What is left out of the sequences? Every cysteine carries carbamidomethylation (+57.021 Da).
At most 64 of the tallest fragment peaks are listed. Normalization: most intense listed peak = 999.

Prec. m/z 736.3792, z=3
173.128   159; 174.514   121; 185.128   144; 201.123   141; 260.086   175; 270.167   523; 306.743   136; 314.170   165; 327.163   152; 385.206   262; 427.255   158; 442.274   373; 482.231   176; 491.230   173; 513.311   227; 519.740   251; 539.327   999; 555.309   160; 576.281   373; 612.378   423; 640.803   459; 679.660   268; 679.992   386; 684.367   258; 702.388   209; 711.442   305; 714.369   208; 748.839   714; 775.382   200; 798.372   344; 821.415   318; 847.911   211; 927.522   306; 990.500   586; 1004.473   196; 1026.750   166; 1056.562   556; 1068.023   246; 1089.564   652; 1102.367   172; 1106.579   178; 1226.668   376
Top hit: ILRGQ(deam)DHCGIESEVVAGIPR
ID confidence: highly likely
Elemental formula: C93H155N29O31S | Precursor mass error: -0.3 ppm | Bond coverage: 10 of 19 | Protein's organism: Homo sapiens | Neutral mass: 2206.116 Da | Order not shown by the fragments: I1-D6, S12-E13, G17-R20
Annotation: y4 at 442.274, b8^2 at 491.230, y5 at 513.311, b9^2 at 519.740, b10^2 at 576.281, y6 at 612.378, b11^2 at 640.803, b6 at 684.367, y7 at 711.442, b13^2 at 748.839, b14^2 at 798.372, b7 at 821.415, b15^2 at 847.911, y9 at 927.522, y10 at 1056.562, y12 at 1226.668

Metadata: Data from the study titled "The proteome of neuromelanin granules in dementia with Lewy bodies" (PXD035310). Source organism: Homo sapiens. Digestion protease: trypsin. Precursors were fragmented using HCD; instrument: Orbitrap Fusion Lumos.